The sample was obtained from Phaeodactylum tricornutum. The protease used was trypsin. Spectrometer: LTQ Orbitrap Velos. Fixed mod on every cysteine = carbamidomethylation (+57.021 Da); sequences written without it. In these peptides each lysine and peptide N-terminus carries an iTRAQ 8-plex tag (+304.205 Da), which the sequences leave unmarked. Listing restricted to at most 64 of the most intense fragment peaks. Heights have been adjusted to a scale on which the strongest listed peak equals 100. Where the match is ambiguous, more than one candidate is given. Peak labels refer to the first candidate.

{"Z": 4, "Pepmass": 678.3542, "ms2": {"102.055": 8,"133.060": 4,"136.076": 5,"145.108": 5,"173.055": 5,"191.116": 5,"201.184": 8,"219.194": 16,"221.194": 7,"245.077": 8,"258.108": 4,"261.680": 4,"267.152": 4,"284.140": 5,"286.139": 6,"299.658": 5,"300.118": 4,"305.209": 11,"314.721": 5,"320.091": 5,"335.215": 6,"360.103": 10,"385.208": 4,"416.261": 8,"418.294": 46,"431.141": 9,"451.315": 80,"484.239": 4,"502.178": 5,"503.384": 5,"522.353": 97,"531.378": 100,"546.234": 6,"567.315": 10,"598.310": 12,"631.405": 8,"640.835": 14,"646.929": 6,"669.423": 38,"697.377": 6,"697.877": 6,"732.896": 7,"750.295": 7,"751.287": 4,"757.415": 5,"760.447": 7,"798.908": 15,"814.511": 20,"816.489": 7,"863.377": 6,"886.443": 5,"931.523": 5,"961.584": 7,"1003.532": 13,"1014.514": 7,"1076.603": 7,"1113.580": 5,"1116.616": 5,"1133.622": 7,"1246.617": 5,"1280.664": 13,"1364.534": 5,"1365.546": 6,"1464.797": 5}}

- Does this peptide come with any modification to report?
  Yes, this peptide has oxidation on M8.

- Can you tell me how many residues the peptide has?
  Residues: 18.

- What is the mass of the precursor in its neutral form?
  Computed: 2709.388 Da. Method: (m/z − 1.00728) × 4.

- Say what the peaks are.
  E immonium	102.055
DG internal	173.055
DE internal	245.077
AAD internal	258.108
y2++	261.680
PW internal	284.140
whole tag	305.209
DGM[Oxidation] internal	320.091
y3++	335.215
DED internal	360.103
b1+	418.294
ADED internal	431.141
y1+	451.315
a2+	503.384
y2+	522.353
b2+	531.378
PWFD internal	546.234
y3+	669.423
b4+	814.511
y4+	816.489
y5+	931.523
b5+	961.584
b6+	1076.603
b7+	1133.622
y8+	1246.617
b8+	1280.664
b10+	1464.797

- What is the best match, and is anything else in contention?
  {"LLPWFDGM[Oxidation]LAADEDFFAK": "high"}